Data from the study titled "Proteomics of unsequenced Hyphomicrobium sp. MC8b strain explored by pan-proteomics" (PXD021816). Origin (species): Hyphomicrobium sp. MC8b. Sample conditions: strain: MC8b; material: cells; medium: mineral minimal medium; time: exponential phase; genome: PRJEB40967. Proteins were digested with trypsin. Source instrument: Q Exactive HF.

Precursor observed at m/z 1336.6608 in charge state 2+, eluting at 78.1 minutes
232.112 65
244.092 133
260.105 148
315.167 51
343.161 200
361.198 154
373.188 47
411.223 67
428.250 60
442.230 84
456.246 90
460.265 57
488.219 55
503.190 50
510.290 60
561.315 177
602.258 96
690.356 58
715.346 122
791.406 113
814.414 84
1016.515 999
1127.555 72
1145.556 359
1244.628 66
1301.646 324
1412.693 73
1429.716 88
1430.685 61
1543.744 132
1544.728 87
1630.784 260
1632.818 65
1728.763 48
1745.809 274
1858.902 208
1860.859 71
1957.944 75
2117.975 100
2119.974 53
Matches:
1) VLDGAVC[Carbamidomethyl]VLDSNQGVEPQTETVWR | 0.90
Calculated monoisotopic mass: 2671.2912 Da; Precursor error: +5.9 ppm; Bonds covered: 17 of 23; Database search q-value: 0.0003; Stretches of unproven order: V1-A5, P17-Q18, W23-R24
Peak labels:
mz,ion
232.112,internal VC[Carbamidomethyl]-CO
244.092,internal DGA
260.105,internal VC[Carbamidomethyl]
343.161,internal DGAV
361.198,y2
373.188,internal C[Carbamidomethyl]VL
428.250,a5
456.246,b5
460.265,y3
488.219,internal C[Carbamidomethyl]VLD
561.315,y4
690.356,y5
715.346,b7
791.406,y6
814.414,b8
1016.515,y8
1127.555,y9-H2O
1145.556,y9
1244.628,y10
1301.646,y11
1412.693,y12-NH3
1429.716,y12
1543.744,y13
1630.784,y14
1745.809,y15
1858.902,y16
1957.944,y17
2117.975,y18